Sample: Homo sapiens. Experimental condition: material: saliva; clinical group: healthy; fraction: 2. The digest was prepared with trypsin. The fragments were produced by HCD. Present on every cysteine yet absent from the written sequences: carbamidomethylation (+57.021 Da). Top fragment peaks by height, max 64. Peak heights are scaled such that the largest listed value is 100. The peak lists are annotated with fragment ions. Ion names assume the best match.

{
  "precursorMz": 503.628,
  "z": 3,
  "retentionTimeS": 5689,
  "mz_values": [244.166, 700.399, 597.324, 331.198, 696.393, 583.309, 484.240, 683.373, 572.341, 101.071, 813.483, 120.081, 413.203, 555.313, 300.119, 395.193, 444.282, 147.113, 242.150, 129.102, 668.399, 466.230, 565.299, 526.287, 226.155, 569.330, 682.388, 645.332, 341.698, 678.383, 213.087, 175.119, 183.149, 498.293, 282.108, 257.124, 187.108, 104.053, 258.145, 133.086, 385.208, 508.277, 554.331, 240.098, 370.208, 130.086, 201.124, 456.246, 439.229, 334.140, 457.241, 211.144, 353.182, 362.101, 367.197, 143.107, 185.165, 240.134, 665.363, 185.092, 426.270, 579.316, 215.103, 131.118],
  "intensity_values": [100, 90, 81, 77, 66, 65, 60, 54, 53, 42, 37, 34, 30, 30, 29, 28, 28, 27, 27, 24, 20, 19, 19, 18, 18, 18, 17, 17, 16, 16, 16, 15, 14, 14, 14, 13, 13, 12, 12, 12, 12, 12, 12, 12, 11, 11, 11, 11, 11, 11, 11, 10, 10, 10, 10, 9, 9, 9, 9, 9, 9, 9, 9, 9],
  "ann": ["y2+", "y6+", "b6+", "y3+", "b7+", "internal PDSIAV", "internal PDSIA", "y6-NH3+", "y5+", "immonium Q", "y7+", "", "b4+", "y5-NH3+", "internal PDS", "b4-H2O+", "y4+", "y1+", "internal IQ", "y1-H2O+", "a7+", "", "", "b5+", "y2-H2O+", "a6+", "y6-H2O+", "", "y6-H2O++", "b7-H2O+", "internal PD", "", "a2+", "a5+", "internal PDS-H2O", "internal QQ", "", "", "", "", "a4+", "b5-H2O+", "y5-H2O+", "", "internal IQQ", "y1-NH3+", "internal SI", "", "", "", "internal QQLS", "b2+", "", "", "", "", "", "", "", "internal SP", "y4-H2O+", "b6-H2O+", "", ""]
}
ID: IPDSIAVIQQLSPK
Confidence in the match: high
Monoisotopic mass: 1507.8610 Da; Share of listed intensity explained: 82%; Bonds covered: 11 of 13; Protein match: Sterile alpha motif domain-containing protein 9 (SAMD9, Q5K651); Protein positions: 847-860; Taxon: Homo sapiens